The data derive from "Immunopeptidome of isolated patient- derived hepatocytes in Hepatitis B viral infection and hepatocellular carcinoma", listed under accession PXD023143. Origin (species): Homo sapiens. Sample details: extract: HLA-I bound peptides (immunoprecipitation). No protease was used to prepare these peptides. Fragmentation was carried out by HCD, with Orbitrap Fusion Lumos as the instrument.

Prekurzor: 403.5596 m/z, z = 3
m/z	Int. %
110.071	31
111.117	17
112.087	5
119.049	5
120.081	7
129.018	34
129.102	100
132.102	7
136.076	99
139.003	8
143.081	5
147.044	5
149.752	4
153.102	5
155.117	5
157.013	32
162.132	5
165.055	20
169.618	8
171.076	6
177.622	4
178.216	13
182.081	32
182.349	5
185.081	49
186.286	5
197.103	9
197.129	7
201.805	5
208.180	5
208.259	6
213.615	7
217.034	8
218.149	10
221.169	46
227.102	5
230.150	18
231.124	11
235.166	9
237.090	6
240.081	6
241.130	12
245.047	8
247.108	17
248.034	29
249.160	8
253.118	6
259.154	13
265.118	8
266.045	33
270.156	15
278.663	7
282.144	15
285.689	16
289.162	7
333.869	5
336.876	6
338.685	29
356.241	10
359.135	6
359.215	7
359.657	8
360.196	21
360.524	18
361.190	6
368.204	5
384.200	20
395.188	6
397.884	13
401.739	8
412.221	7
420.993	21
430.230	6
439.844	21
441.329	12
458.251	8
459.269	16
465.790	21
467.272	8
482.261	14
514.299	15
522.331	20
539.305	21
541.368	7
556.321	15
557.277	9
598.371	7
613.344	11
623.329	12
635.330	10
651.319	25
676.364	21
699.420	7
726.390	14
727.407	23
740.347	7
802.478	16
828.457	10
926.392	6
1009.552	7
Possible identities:
1. RKALEETKAY (very high, 99%)
Chemical formula: C53H89N15O17
Precursor mass error: +0.7 ppm
Intensity explained: 19%
Protein's organism: Homo sapiens
Neutral mass: 1207.657 Da
Peaks accounted for:
182.081 → y1
253.118 → y2
482.261 → y4
740.347 → y6
356.241 → b3
235.166 → b4^2+
598.371 → b5
727.407 → b6
828.457 → b7
514.299 → b9^2+
169.618 → b3-H2O^2+
699.420 → a6
397.884 → p-NH3^3+
112.087 → R-NH3 immonium
136.076 → Y immonium